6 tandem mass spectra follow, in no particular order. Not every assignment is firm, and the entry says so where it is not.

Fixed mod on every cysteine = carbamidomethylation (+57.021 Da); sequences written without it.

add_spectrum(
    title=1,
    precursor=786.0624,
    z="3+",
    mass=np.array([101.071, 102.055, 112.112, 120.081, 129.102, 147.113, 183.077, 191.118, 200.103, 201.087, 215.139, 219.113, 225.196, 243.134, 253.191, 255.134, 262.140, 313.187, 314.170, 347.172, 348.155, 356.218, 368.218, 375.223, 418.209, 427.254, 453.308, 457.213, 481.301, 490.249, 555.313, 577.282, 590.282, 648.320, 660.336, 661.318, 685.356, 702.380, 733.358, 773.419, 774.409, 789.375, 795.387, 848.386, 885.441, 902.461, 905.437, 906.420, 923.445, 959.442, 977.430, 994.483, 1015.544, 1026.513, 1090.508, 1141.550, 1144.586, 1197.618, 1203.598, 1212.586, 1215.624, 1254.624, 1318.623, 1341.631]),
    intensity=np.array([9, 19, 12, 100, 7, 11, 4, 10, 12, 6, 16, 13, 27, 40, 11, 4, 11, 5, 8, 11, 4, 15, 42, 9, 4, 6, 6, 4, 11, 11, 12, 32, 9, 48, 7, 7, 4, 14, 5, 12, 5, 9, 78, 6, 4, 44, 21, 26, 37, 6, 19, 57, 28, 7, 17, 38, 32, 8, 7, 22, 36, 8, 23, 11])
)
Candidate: LELAQFAELEAFAQFASDLDK, confident
Modifications: none
Theoretical neutral mass: 2355.1634 Da
Share of listed intensity explained: 78%
Precursor neutral mass: 2355.165 Da
Peak annotations:
147.11 y1
262.14 y2
375.22 y3
490.25 y4
577.28 y5
648.32 y6
795.39 y7
923.45 y8
994.48 y9
1141.55 y10
1212.59 y11
1341.63 y12
243.13 b2
356.22 b3
427.25 b4
555.31 b5
702.38 b6
773.42 b7
902.46 b8
1015.54 b9
1144.59 b10
1215.62 b11
129.10 y1-H2O
905.44 y8-H2O
906.42 y8-NH3
685.36 b6-NH3
885.44 b8-NH3
1197.62 b11-H2O
215.14 a2
183.08 internal AE-H2O
191.12 internal FA-CO
200.10 internal AQ
201.09 internal AE
219.11 internal FA
313.19 internal LAQ
314.17 internal ELA
347.17 internal AQF
348.16 internal FAE
418.21 internal AQFA
101.07 imm(Q)
102.06 imm(E)
120.08 imm(F)

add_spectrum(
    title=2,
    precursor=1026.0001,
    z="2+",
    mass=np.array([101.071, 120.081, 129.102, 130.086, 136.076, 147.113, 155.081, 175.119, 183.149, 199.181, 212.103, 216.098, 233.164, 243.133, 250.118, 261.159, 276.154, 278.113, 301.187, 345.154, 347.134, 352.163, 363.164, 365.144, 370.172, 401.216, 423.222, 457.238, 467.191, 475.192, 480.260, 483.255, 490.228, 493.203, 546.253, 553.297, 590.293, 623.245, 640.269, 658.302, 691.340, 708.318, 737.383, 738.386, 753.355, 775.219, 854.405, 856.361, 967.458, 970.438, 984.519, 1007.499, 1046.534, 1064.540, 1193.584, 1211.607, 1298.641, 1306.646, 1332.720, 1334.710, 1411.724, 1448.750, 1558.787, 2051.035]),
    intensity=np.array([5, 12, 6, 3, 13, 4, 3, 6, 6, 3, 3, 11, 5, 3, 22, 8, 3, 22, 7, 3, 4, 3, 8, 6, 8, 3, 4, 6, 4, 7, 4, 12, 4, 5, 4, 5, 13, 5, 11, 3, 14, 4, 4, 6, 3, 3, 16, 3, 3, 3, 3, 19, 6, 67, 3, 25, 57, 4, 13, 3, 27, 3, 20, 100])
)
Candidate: NYSQFISFPIYTWQEK, confident
Modifications: none
Theoretical neutral mass: 2049.9836 Da
Share of listed intensity explained: 61%
Precursor neutral mass: 2049.986 Da
Peak annotations:
147.11 y1
276.15 y2
590.29 y4
691.34 y5
854.41 y6
1064.54 y8
1211.61 y9
1298.64 y10
1411.72 y11
1558.79 y12
278.11 b2
365.14 b3
493.20 b4
640.27 b5
753.36 b6
129.10 y1-H2O
130.09 y1-NH3
1046.53 y8-H2O
347.13 b3-H2O
475.19 b4-H2O
623.25 b5-NH3
250.12 a2
216.10 internal SQ
233.16 internal FI-CO
261.16 internal FI
345.15 internal SQF-H2O
363.16 internal SQF
101.07 imm(Q)
120.08 imm(F)
136.08 imm(Y)

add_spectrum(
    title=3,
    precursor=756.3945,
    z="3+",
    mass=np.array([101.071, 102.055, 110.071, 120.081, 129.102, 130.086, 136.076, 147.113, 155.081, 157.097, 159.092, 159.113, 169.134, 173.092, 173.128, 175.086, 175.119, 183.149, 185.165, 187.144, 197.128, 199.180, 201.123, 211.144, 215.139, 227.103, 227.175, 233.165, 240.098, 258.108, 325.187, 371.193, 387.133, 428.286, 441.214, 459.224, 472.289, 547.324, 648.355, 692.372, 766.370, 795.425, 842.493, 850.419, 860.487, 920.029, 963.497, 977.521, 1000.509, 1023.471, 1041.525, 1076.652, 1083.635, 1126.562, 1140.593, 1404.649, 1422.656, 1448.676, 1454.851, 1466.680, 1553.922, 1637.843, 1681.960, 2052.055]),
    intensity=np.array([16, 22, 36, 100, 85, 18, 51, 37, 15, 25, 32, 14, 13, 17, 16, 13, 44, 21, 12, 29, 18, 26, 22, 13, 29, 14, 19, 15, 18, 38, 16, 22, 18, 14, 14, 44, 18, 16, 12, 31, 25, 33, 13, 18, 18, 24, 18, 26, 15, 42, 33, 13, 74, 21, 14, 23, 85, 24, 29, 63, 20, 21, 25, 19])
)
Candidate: unknown
Precursor neutral mass: 2266.162 Da

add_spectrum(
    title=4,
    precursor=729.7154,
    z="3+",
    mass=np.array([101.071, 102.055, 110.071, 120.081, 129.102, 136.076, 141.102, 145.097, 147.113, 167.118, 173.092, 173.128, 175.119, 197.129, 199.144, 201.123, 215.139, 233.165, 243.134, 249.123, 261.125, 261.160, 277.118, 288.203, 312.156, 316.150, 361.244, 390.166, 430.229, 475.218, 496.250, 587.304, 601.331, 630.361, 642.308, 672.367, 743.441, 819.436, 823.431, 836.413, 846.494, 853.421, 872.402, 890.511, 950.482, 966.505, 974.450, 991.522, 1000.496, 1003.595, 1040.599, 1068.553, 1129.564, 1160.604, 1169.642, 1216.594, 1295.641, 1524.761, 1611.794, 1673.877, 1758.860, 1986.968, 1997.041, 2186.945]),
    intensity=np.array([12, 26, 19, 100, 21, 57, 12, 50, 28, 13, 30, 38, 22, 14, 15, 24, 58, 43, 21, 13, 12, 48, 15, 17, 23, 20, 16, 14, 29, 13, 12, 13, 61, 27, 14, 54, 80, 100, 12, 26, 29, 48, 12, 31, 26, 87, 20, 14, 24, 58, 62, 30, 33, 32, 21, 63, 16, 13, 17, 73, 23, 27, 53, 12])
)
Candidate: no reliable match
Precursor neutral mass: 2186.124 Da

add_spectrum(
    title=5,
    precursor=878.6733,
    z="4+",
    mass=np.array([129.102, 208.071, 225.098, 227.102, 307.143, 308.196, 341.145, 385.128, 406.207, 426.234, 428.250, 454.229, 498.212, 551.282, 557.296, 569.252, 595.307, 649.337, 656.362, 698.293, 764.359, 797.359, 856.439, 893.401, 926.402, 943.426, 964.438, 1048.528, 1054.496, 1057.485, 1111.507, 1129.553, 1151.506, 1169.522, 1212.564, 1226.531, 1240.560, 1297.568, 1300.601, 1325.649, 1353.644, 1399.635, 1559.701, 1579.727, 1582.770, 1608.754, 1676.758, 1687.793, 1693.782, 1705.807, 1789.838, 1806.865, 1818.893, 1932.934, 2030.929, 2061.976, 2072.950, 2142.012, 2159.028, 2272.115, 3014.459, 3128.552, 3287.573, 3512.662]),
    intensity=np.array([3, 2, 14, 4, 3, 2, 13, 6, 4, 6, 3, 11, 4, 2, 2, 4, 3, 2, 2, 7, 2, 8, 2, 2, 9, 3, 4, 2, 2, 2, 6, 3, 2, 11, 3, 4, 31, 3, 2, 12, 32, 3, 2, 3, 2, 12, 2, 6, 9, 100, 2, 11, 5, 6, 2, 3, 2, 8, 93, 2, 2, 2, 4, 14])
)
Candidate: SHCIAEVEKDAIPENLPPLTADFAEDKDVCK, confident
Modifications: only the fixed ones
Theoretical neutral mass: 3510.6647 Da
Share of listed intensity explained: 91%
Precursor neutral mass: 3510.664 Da
Peak annotations:
307.14 y2
406.21 y3
649.34 y5
764.36 y6
893.40 y7
964.44 y8
1111.51 y9
1226.53 y10
1297.57 y11
1608.75 y14
1705.81 y15
1818.89 y16
1932.93 y17
2061.98 y18
2159.03 y19
2272.12 y20
3014.46 y27
3287.57 y29
225.10 b2
385.13 b3
498.21 b4
569.25 b5
698.29 b6
797.36 b7
926.40 b8
1054.50 b9
1169.52 b10
1240.56 b11
1353.64 b12
1579.73 b14
1693.78 b15
1806.87 b16
129.10 y1-H2O
1687.79 y15-H2O
2142.01 y19-NH3
1151.51 b10-H2O
1676.76 b15-NH3
1789.84 b16-NH3
1048.53 b19-H2O(2+)
1212.56 a11
1325.65 a12
227.10 internal PE
308.20 internal LPP
341.15 internal PEN
428.25 internal KDAI
454.23 internal IPEN
551.28 internal PENLP
595.31 internal PPLTAD

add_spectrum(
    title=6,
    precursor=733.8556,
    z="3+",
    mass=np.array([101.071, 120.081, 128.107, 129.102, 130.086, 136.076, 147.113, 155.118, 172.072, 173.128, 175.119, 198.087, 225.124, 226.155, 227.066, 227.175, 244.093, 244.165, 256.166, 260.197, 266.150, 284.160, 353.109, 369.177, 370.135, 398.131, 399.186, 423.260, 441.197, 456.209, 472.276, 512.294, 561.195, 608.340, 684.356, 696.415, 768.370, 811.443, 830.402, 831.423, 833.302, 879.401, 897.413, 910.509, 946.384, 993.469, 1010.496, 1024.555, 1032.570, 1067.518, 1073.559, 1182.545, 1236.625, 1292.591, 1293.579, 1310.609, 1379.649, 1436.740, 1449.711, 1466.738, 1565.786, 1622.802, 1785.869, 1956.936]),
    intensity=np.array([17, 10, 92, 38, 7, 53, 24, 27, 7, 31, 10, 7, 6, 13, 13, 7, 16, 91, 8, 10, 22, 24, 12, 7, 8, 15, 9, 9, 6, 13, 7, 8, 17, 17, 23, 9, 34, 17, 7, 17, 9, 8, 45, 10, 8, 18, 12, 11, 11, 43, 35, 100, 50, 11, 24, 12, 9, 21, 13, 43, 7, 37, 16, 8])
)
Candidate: no confident match
Precursor neutral mass: 2198.545 Da

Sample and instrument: This sample is of Nicotiana benthamiana origin. The peptides result from digestion with trypsin. Processing: isotope clusters collapsed and converted to charge 1; other peaks left as measured.